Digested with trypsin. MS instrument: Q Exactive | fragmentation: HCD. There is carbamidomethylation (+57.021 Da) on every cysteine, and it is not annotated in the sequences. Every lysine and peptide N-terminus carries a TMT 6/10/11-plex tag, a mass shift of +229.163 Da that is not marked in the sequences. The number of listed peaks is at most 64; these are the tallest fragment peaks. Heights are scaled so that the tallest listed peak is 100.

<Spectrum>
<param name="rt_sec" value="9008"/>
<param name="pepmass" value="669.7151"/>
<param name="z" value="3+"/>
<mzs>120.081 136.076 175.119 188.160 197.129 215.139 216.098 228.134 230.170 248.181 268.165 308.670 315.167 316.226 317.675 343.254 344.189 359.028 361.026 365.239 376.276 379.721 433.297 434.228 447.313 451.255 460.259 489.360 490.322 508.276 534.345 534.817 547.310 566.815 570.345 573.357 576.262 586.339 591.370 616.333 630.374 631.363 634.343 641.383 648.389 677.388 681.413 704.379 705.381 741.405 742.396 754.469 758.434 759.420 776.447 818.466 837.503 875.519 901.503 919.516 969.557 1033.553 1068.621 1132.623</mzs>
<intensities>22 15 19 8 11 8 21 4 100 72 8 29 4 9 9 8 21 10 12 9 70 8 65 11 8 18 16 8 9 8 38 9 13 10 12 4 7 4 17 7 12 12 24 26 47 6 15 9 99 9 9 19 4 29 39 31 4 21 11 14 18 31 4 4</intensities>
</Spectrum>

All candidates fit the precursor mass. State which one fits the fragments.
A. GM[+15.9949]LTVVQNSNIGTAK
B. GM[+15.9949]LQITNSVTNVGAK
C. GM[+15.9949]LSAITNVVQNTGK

The answer is C. Matches among the b and y ions: 4 for A, 4 for B and 14 for C.

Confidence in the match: 99%
Assigned peaks: internal IT-H2O = 197.13; internal IT = 215.14; internal TN = 216.10; internal VQ = 228.13; tag ion = 230.17; internal TNV = 315.17; y1 = 376.28; y5-H2O^2 = 379.72; y2 = 433.30; b2 = 434.23; y3 = 534.35; b3 = 547.31; b4-CH4SO = 570.35; y9-H2O^2 = 586.34; b4-H2O = 616.33; y4-H2O = 630.37; y4-NH3 = 631.36; b4 = 634.34; b5-CH4SO = 641.38; y4 = 648.39; a5 = 677.39; b5 = 705.38; b6-CH4SO = 754.47; y5-H2O = 758.43; y5-NH3 = 759.42; y5 = 776.45; b6 = 818.47; y6 = 875.52; b7-H2O = 901.50; b7 = 919.52; b8-CH4SO = 969.56; b8 = 1033.55; b9-CH4SO = 1068.62; b9 = 1132.62